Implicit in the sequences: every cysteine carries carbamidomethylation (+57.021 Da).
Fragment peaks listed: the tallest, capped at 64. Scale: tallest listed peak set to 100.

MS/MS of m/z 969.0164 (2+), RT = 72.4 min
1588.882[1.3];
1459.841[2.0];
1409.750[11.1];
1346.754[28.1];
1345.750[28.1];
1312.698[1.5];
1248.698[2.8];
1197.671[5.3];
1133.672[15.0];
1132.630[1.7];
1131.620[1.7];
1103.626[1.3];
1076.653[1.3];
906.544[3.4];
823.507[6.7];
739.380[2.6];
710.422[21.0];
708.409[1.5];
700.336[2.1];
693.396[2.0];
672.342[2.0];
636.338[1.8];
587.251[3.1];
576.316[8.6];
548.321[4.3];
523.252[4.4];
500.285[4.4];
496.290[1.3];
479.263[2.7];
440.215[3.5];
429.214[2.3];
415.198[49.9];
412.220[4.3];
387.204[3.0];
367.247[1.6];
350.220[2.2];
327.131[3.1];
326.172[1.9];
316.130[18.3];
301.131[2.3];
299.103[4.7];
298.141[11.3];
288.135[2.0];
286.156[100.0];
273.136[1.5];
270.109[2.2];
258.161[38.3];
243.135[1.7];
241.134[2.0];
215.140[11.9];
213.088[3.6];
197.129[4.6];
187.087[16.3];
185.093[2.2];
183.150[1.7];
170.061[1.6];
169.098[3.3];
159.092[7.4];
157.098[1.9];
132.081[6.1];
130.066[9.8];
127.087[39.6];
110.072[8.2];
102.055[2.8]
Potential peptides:
1. VWEIPDGGLM(ox)LPLREPV (99%)
PTMs: oxidation on M10 | Formula: C89H141N21O25S | Explained intensity: 72% | Bond coverage: 9 of 16 | Protein: Coronin-1A (CORO1A, P31146) | Location: 108-124 | Organism: Homo sapiens | Order not shown by the fragments: V1-W2, G7-M10, P12-L13, R14-E15, P16-V17
Matched peaks: b2 (286.156) | b3 (415.198) | a2 (258.161) | y13-CH4SO (1345.750) | y13-CH4SO iso1 (1346.754) | y6 (710.422) | internal WE (316.130) | y11-CH4SO (1133.672) | y2 (215.140) | y13 (1409.750) | immonium W (159.092) | y7 (823.507) | y11 (1197.671) | y2-H2O (197.129) | y4 (500.285) | internal PD (213.088) | internal PDGGL (440.215) | y8-CH4SO (906.544) | internal PDGGLM(ox) (587.251) | internal PDGG (327.131) | a3 (387.204) | immonium E (102.055) | y12-CH4SO (1248.698) | internal WEI (429.214) | internal PDG (270.109) | internal PD-CO (185.093) | y6-NH3 (693.396) | internal WE-CO (288.135) | y3-H2O (326.172) | internal EI (243.135) | internal PLR (367.247) | y12 (1312.698) | y10-CH4SO (1076.653) | internal PLRE (496.290)

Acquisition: Material from Homo sapiens was analysed. Recorded for this sample: clinical group: histologically normal; time: adult; material: B cells; extract: basic reversed-phase peptide fractionation; method: basic reversed-phase fractionation, LTQ Orbitrap Velos; fraction: 16. Fragmentation = HCD.